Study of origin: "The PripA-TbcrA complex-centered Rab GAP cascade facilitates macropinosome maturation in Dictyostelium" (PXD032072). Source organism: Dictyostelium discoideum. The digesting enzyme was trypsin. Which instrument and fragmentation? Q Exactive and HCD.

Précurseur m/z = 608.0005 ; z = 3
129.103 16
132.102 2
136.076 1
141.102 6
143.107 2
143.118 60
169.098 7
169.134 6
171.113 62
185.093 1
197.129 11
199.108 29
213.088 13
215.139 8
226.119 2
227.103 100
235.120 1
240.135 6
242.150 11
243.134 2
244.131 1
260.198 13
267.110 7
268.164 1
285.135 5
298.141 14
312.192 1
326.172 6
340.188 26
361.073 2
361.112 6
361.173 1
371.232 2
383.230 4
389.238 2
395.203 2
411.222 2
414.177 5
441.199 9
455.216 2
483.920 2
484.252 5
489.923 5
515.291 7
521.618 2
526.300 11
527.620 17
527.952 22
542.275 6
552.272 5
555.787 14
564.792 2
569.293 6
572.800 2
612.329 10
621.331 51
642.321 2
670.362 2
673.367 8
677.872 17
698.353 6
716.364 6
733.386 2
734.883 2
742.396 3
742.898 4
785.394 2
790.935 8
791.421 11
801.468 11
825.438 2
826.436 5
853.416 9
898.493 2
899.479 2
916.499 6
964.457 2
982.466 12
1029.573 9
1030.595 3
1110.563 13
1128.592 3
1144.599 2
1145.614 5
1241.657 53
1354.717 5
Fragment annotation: y1 +L (132.10); y2 +K (260.20); y3 +E (389.24); y4 +H (526.30); y5 +F (673.37); y6 +K (801.47); y7 +D (916.50); y8 +L (1029.57); y8++ (515.29); y9 +D (1144.60); y9++ (572.80); y10 +P (1241.66); y10++ (621.33); y11++ +I (677.87); y12++ +E (742.40); y13+++ +P (527.62); y14++ +A (826.44); b2 +GL (171.11); b3 +A (242.15); y3-H2O (371.23); y10-H2O++ (612.33); y12-H2O++ (733.39); a2 (143.12); internal AP-CO (141.10); internal AP (169.10); internal PD-CO (185.09); internal PE-CO (199.11); internal PD (213.09); internal EI-CO (215.14); internal PE (227.10); internal EI (243.13); internal DK (244.13); internal HE (267.11); internal FH (285.14); internal APE (298.14); internal IPD (326.17); internal PEI (340.19); internal HEK (395.20); internal LAPE (411.22); internal FHE (414.18); internal PDLD (441.20); internal EIPD (455.22); internal KFHE (542.28); internal PDLDK (569.29); internal PDLDKF (716.36); y13+++ M+1 (527.95); y12++ M+1 (742.90)
Hits:
  GLAPEIPDLDKFHEKL, near certain, 99%
PTMs: none | Mass error: +6.8 ppm | Backbone bonds with an ion: 14 of 15 | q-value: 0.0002 | Protein match: Elongation factor 2 (efbA, P15112) | Location: 824-839 | Species: Dictyostelium discoideum | Measured neutral mass: 1820.980 Da | Order not shown by the fragments: G1-L2